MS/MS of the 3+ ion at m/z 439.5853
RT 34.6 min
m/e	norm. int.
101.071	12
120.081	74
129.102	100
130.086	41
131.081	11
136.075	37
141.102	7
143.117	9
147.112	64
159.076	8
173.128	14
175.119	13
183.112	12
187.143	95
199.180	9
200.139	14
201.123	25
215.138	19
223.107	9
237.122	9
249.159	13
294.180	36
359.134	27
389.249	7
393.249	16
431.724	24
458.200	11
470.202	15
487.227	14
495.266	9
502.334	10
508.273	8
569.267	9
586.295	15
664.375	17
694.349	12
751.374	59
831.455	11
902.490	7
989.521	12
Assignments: y1 +K = 147.112 | y3 +NK = 389.249 | y4 +L = 502.334 | y7 +DDV = 831.455 | y8 +A = 902.490 | y9 +S = 989.521 | y9²⁺ = 495.266 | b2 +TL = 215.138 | y1-H2O = 129.102 | y1-NH3 = 130.086 | a2 = 187.143
Matches:
- TLLSADDVLNKK [99%]
Mods: none; Chemical formula: C57H101N15O20; Theoretical neutral mass: 1315.7347 Da; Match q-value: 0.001; Observed mass: 1315.734 Da; Stretches of unproven order: T1-L2, D6-V8, N10-K11

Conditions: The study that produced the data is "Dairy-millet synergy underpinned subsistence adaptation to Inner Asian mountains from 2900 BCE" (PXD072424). Dental calculus (5–10 mg) demineralized in 0.5 M EDTA, lysed in SDS/DTT buffer, FASP with urea washes, iodoacetamide alkylation, overnight trypsin digestion, C18 StageTip cleanup; label-free LC-MS/MS on a Q Exactive HF-X. Sample details: organism: Homo sapiens; material: dental calculus; extract: EDTA demineralization, FASP tryptic digest. The proteins had been digested by trypsin.